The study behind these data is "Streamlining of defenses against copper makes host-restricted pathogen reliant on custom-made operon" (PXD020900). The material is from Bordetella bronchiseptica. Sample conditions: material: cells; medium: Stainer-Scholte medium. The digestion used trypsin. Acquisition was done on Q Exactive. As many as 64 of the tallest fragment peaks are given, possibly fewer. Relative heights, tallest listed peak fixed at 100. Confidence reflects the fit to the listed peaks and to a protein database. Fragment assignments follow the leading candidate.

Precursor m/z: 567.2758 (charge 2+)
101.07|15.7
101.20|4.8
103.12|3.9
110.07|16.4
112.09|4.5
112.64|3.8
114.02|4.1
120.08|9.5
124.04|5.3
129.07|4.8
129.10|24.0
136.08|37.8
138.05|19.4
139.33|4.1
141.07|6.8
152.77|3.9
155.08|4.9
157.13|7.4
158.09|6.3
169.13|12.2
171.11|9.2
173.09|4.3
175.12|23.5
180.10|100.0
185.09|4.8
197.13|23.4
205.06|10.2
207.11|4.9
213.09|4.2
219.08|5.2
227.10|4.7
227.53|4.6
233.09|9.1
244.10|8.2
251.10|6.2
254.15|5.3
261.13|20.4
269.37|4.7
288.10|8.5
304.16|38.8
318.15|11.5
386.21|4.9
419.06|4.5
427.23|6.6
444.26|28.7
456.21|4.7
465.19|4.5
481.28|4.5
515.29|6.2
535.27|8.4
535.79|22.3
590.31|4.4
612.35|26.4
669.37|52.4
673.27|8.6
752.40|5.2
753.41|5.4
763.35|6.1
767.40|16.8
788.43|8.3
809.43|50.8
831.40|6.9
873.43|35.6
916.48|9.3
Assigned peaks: 112.09 imm R-NH3, 158.09 y(1)-NH3, 175.12 y(1), 197.13 b(2)-CH4SO, 254.15 b(3)-CH4SO, 261.13 b(2), 318.15 b(3), 427.23 y(4)-NH3, 444.26 y(4), 465.19 b(4), 515.29 y(5), 535.27 p-CH4SO++, 612.35 y(6), 669.37 y(7), 752.40 y(8)-CH4SO, 809.43 y(9)-CH4SO, 873.43 y(9)
Candidate: IM[Oxidation]GM[Oxidation]GPAPATR, 99%
Chemical formula: C46H80N14O15S2
Theoretical neutral mass: 1132.5369 Da
Mass error: +0.1 ppm
Backbone bonds with an ion: 7 of 10
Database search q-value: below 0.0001
Protein: Beta-ketoadipyl-CoA thiolase (pcaF, A0ABR4RCN1)
Organism: Bordetella bronchiseptica
Measured neutral mass: 1132.537 Da